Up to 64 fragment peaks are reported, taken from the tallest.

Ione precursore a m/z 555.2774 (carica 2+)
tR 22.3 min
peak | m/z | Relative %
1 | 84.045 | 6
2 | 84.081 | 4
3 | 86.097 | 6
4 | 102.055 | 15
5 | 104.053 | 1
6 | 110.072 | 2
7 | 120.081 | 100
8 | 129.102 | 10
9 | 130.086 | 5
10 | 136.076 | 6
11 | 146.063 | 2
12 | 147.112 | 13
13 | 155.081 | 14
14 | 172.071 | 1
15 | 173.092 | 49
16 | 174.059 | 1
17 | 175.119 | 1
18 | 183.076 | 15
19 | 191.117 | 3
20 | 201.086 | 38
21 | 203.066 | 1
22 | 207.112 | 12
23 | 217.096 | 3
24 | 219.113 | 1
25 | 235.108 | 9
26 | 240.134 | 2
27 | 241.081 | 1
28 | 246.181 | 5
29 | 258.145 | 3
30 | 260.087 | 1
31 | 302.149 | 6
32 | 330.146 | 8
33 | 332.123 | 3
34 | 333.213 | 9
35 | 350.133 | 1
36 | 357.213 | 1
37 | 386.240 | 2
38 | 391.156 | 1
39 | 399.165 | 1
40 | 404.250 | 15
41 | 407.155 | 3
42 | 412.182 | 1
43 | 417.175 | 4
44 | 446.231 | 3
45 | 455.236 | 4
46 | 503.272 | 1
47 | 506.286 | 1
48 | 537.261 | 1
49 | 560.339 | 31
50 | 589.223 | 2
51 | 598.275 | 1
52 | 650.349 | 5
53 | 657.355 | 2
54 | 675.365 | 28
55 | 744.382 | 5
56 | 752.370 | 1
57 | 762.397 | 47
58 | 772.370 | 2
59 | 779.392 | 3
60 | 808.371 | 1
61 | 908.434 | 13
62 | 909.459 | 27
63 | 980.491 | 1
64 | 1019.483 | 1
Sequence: EAFSDGVASVK
Reliability: confident, 99%
Calculated monoisotopic mass: 1108.5401 Da; Precursor error: +0.2 ppm; Share of listed intensity explained: 86%; Bond coverage: 8 of 10; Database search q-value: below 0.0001; From protein: Asparagine synthetase [glutamine-hydrolyzing] (NEZAVI_LOCUS5602, A0A9P0EAP7); Location: 473-483; Species: Nezara viridula; Stretches of unproven order: E1-A2, G6-V7
Fragment annotation: E-H2O immonium at 84.045; K-NH3 immonium at 84.081; a1 at 102.055; F immonium at 120.081; y1-H2O at 129.102; y1-NH3 at 130.086; y1 at 147.112; a2 at 173.092; b2-H2O at 183.076; internal-AF-CO at 191.117; b2 at 201.086; internal-SD at 203.066; internal-FS-CO at 207.112; internal-FS-H2O at 217.096; internal-AF at 219.113; internal-FS at 235.108; internal-VAS-H2O at 240.134; y2 at 246.181; internal-VAS at 258.145; internal-SDG at 260.087; b3-H2O at 330.146; internal-FSD-H2O at 332.123; y3 at 333.213; internal-FSD at 350.133; internal-VASV at 357.213; y4-H2O at 386.240; y4 at 404.250; internal-FSDG at 407.155; b4-H2O at 417.175; y9-H2O 2+ at 446.231; y9 2+ at 455.236; y6 at 560.339; b6-H2O at 589.223; y7-H2O at 657.355; y7 at 675.365; y8-H2O at 744.382; y8 at 762.397; y9 at 909.459

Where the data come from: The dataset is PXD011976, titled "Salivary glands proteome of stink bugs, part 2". The material is from Nezara viridula. Experimental condition: material: salivary glands; sex and stage: mature female; extract: soluble protein extract, trypsin digest. Proteins were cut into peptides with trypsin. Measurements were performed with Q Exactive Plus as the instrument.